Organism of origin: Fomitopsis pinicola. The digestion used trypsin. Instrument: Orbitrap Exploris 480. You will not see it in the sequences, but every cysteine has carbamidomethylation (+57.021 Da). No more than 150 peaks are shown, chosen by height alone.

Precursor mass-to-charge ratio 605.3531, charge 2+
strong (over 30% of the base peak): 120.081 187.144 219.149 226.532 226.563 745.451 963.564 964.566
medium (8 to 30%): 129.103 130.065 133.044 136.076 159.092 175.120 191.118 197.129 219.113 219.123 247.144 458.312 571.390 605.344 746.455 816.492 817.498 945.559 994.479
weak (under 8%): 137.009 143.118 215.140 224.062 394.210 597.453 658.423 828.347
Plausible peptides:
1. FVFASSIGILR 99%
Error: -0.1 ppm | Intensity explained: 59% | Bond coverage: 7 of 10 | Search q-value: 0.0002 | Source protein: Carrier domain-containing protein (FOMPIDRAFT_1169721, S8F6C6) | Position in protein: 843-853 | Neutral mass: 1208.692 Da
Identified fragments: 120.081 is imm(F), 175.120 is y1, 191.118 is FA-CO internal, 219.113 is FA internal, 219.149 is a2, 247.144 is b2, 394.210 is b3, 458.312 is y4, 571.390 is y5, 658.423 is y6, 745.451 is y7, 746.455 is y7 iso1, 816.492 is y8, 817.498 is y8 iso1, 945.559 is y9-H2O, 963.564 is y9, 964.566 is y9 iso1